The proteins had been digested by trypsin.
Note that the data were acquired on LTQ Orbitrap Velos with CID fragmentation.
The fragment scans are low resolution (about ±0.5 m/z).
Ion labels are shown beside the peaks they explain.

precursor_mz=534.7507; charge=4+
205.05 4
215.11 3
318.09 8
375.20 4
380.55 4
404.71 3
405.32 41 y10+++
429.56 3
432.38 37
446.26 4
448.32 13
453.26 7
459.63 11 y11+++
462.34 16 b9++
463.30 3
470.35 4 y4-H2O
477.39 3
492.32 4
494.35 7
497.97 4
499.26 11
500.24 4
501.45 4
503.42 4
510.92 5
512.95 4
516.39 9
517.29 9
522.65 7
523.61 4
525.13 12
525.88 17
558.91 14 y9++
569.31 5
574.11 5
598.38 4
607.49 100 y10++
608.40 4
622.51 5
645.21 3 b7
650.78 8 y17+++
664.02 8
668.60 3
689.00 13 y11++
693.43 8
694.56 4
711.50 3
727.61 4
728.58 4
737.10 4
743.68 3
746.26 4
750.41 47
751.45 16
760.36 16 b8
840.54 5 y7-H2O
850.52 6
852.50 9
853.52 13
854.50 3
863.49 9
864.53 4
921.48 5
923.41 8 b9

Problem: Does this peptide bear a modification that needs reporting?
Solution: Nope.

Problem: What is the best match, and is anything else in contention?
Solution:
1. DAKGESGDYPEEVRDAIER (99%)

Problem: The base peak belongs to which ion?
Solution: The peak at m/z 607.49 is the ion y10++, which here means the last 10 residues (PEEVRDAIER), charge 2+.

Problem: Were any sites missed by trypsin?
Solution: 2 missed, following K3 and R14.

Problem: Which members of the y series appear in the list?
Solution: y9, y10, y11 and y17.

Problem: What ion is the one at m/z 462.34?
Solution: m/z 462.34 is b9++: the first 9 residues (DAKGESGDY), charge 2+.